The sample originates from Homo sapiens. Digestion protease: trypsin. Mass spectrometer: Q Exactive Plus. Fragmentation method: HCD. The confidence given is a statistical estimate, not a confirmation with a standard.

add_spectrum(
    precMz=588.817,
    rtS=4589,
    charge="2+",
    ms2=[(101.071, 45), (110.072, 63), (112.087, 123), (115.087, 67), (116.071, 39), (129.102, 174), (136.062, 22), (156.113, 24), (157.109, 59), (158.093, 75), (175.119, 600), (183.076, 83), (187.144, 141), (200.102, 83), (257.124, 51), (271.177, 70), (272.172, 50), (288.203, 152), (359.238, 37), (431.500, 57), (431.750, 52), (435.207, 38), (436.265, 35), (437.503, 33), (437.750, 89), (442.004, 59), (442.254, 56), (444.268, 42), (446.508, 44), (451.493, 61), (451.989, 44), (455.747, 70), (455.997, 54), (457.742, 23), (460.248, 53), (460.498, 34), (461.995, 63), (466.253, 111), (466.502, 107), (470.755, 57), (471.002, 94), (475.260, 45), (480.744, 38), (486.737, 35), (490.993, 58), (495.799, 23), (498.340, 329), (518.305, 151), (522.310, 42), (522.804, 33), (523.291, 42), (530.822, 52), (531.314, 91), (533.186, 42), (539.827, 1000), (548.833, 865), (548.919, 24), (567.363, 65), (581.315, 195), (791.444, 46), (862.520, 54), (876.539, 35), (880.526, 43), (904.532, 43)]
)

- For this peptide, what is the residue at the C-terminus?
  R, that is, arginine.

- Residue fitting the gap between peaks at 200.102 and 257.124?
  The step is 57.022; glycine (G) has residue mass 57.021 and matches it.

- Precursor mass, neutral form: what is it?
  Result 1175.619 Da; calc: (m/z − 1.00728) × 2.

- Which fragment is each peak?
  - 175.119: y1 +R
- 288.203: y2 +L
- 498.340: y4 +PL
- 200.102: b2 +AQ
- 257.124: b3 +G
- 157.109: y1-H2O
- 158.093: y1-NH3
- 271.177: y2-NH3
- 567.363: y5-H3PO4
- 183.076: b2-NH3
- 581.315: b6-H3PO4
- 904.532: b9-H3PO4
- 539.827: precursor-H3PO4²⁺
- 101.071: imm. Q
- 112.087: imm. R-NH3

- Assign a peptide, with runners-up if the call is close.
  1) AQGVRS[Phospho]PLLR 0.99

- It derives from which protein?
  TBC1 domain family member 4 (TBC1D4, O60343), residues 661 to 670.

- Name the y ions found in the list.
  y1, y2 and y4.